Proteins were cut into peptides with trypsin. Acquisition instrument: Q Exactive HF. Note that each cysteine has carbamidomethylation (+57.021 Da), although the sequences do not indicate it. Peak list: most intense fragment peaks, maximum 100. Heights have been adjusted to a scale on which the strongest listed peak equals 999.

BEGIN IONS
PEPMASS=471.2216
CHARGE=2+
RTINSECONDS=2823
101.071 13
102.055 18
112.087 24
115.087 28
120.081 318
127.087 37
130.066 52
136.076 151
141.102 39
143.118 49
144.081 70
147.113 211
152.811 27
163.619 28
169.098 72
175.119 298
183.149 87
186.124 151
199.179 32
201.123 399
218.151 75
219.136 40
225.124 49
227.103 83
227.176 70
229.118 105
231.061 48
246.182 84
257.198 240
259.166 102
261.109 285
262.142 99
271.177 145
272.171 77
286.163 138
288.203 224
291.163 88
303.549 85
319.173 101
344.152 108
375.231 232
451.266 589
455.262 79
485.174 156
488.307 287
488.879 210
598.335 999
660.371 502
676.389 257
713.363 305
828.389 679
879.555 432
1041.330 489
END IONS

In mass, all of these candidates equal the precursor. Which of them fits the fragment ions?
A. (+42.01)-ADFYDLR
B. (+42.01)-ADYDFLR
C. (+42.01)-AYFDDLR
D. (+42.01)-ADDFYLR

Option: D; peptide: (+42.01)-ADDFYLR. Matched ions (b and y): 4 for A, 4 for B, 3 for C and 6 for D.

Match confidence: 99%
Ion assignments: y1 175.12, y2 288.20, y3 451.27, y4 598.34, y5 713.36, y6 828.39, y2-NH3 271.18, R-NH3 immonium 112.09, F immonium 120.08, Y immonium 136.08